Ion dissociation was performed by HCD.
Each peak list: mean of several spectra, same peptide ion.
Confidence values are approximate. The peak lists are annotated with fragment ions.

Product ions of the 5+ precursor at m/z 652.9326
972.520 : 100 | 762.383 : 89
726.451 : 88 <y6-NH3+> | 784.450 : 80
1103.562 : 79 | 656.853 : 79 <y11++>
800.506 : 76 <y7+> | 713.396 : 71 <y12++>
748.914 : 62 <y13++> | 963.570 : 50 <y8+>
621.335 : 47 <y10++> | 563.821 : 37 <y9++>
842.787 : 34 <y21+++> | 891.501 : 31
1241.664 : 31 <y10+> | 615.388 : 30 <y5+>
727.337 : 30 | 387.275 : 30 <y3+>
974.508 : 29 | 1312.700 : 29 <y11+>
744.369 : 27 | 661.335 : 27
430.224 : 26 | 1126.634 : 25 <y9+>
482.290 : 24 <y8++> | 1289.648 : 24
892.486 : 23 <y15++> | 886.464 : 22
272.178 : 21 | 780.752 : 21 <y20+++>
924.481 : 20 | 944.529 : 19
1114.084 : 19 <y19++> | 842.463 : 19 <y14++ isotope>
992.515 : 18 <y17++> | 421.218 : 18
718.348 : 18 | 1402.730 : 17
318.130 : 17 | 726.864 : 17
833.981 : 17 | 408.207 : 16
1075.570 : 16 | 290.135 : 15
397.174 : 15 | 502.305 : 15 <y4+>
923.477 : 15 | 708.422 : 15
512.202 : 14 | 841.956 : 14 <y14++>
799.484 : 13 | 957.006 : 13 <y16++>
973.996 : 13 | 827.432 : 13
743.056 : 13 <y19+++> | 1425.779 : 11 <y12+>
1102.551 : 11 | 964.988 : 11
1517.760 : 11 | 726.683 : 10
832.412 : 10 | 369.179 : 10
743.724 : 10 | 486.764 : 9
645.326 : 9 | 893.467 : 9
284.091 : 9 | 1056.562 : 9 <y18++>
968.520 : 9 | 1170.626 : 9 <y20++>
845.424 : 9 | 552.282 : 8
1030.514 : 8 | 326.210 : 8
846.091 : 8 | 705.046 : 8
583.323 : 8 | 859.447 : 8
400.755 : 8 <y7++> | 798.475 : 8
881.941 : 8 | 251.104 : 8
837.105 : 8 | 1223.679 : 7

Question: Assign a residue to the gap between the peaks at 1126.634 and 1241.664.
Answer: The difference is 115.030, which corresponds to aspartate (D), residue mass 115.027.

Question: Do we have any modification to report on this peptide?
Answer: The answer is yes: oxidation on M6.

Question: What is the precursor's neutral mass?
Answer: Neutral mass = 5 × (m/z − 1.00728) = 3259.627 Da.

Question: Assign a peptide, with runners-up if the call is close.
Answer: FETPLM(+15.99)WIDKAETWALADYYGKLDLVR
Assignment confidence: good
Could also be: FETPLMW(+15.99)IDKAETWALADYYGKLDLVR - speculative
The peaks do not settle the modification site.

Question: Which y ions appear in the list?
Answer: y3, y4, y5, y7, y8, y9, y10, y11, y12, y13, y14, y15, y16, y17, y18, y19, y20 and y21.

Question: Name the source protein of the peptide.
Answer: 7-cyano-7-deazaguanine synthase (queC, P77756), residues 156 to 182.